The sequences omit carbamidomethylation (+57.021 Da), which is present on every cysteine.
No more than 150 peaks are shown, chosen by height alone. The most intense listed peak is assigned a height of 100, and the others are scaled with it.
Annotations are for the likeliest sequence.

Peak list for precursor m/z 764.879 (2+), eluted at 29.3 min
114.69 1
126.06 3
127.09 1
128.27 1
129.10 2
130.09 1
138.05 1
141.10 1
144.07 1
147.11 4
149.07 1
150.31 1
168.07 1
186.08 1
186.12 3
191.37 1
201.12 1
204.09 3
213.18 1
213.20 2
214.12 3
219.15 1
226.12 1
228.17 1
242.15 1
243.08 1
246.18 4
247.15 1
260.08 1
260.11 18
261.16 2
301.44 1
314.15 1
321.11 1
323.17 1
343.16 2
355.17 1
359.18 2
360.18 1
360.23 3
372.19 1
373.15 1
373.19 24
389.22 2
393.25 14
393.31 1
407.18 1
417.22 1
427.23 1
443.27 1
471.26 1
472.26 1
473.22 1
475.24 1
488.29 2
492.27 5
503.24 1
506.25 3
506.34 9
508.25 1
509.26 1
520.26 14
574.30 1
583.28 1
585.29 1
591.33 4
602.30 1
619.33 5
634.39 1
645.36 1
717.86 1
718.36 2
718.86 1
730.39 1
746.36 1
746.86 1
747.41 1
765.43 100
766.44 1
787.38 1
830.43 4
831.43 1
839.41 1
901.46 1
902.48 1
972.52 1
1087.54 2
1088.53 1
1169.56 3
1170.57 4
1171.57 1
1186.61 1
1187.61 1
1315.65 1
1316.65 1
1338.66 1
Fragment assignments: y1 +K (147.11); y7 (830.43); y8 +A (901.46); y9 +A (972.52); y10 +D (1087.54); y11 +V (1186.61); y12 +E (1315.65); b2 +NV (214.12); b3 +E (343.16); y1-H2O (129.10); y1-NH3 (130.09); y11-NH3 (1169.56); y11-NH3++ (585.29); a2 (186.12); y7 iso1 (831.43); y11-NH3 iso1 (1170.57); y11-NH3 iso2 (1171.57); y11 iso1 (1187.61); y12 iso1 (1316.65)
Potential peptides:
- NVEVDAAPQEDLTK [80%]
Precursor neutral mass: 1527.743 Da

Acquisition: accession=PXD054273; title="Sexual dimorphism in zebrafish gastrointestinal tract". Sample: Danio rerio. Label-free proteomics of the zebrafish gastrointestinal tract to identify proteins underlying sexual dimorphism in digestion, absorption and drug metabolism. Experimental condition: material: gastrointestinal tract. Digestion protease: trypsin. These are HCD spectra acquired on Q Exactive HF.